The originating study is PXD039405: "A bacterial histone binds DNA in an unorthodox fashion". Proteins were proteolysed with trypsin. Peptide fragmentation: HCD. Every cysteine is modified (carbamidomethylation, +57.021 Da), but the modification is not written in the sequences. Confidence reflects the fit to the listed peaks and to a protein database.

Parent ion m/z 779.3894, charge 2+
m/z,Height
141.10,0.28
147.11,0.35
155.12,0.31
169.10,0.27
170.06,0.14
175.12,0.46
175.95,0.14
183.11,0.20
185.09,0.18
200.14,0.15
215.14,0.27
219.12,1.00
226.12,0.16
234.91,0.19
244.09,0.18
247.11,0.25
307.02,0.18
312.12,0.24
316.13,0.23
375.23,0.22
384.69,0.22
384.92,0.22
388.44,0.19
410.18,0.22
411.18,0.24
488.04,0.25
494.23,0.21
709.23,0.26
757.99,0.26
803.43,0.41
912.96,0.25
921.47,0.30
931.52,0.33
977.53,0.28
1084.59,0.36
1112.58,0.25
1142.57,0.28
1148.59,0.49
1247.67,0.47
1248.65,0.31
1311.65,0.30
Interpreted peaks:
219.12 a2
1148.59 y10
175.12 y1
1311.65 y11
247.11 b2
375.23 y3
410.18 b3
183.11 b2-CH4SO
Suggested sequence: M[+15.9949]VYGDELM[+15.9949]VIISR
Reliability: 90%
Alternatives: none close
Modifications: oxidation on M1 and oxidation on M8 | Formula: C67H112N16O22S2 | Theoretical neutral mass: 1556.7579 Da | Precursor error: +4.1 ppm | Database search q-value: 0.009 | Precursor neutral mass: 1556.764 Da